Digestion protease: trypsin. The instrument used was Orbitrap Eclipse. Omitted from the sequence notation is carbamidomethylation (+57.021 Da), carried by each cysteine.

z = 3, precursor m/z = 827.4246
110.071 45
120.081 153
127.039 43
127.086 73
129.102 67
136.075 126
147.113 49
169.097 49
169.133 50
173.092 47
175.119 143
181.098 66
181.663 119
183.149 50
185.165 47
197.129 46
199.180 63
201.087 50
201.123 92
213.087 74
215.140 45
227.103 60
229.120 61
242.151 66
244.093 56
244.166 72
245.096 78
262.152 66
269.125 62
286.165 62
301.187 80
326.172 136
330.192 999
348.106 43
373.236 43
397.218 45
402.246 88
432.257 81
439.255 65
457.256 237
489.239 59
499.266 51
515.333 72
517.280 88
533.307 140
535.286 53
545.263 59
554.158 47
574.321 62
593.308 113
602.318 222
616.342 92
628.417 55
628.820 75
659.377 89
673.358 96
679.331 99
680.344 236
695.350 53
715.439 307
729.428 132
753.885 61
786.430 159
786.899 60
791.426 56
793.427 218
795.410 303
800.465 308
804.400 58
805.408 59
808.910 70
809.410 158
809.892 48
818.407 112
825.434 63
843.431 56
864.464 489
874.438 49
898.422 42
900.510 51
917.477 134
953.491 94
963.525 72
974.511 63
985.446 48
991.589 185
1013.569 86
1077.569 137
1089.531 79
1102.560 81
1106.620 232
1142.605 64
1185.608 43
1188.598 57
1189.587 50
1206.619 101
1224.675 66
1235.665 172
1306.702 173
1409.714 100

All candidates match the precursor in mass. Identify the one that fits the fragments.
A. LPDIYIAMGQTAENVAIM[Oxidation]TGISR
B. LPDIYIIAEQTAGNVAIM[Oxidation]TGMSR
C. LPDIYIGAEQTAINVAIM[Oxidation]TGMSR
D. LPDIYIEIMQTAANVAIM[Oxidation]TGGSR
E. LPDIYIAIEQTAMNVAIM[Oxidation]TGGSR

Which one? A, LPDIYIAMGQTAENVAIM[Oxidation]TGISR.

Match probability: 99%
Marked peaks:
imm. Y: 136.08
y1: 175.12
a2: 183.15
y2: 262.15
b3: 326.17
y7^2: 397.22
y4: 432.26
b4: 439.26
int. PDIY: 489.24
y5: 533.31
a5: 574.32
b5: 602.32
y6-CH4SO: 616.34
int. PDIYIA: 673.36
y6: 680.34
y7-CH4SO: 729.43
y14^2: 753.89
y7: 793.43
y8-CH4SO: 800.47
y8: 864.46
y17-H2O^2: 874.44
b8: 917.48
y9: 963.53
b9: 974.51
y10-CH4SO: 1013.57
y10: 1077.57
b10: 1102.56
b11-H2O: 1185.61
y11-H2O: 1188.60
y11-NH3: 1189.59
y11: 1206.62